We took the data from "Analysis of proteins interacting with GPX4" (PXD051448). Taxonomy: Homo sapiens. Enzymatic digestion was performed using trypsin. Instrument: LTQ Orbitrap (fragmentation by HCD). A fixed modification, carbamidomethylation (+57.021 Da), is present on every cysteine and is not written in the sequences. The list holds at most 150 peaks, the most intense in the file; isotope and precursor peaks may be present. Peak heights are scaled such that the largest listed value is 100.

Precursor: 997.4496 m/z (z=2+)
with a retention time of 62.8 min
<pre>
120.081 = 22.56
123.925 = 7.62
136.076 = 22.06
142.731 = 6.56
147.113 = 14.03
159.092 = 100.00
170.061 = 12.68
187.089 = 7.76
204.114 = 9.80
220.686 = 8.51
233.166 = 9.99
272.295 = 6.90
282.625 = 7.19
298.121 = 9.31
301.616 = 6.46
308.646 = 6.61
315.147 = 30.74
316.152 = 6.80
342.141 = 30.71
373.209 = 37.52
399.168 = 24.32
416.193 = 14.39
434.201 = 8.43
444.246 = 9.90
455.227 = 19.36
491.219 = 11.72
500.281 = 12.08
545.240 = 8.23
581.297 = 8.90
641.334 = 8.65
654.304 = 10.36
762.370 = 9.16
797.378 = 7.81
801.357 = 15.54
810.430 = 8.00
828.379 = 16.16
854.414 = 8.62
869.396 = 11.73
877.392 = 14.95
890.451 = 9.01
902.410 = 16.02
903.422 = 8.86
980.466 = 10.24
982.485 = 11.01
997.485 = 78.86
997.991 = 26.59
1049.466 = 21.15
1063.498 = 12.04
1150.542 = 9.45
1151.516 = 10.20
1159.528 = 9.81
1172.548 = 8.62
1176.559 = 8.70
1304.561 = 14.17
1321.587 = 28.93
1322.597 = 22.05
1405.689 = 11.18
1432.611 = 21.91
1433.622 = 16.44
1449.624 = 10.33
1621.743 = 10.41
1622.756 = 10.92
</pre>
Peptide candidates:
* ETWQQGNTFTCSVLHEG (0.90)
Chemical formula: C85H124N24O30S
Monoisotopic mass: 1992.8636 Da
Matched intensity: 45%
Bond coverage: 9 of 16
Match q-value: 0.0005
Measured neutral mass: 1992.885 Da
Specificity: one end was not made by the enzyme
Order not fixed by the main ion series: E1-Q4, G6-N7, S12-V13, H15-G17
Assignments:
- 159.092: W immonium
- 315.147: internal-WQ
- 342.141: y3
- 1321.587: y12
- 399.168: b3-H2O
- 120.081: F immonium
- 1322.597: y12 iso1
- 1432.611: y13-NH3
- 1049.466: y9
- 455.227: y4
- 1433.622: y13-NH3 iso1
- 902.410: y8
- 801.357: y7
- 416.193: internal-TWQ
- 1304.561: y12-NH3
- 1449.624: y13
- 1150.542: y10
- 641.334: y6
- 545.240: b4
- 316.152: internal-WQ iso1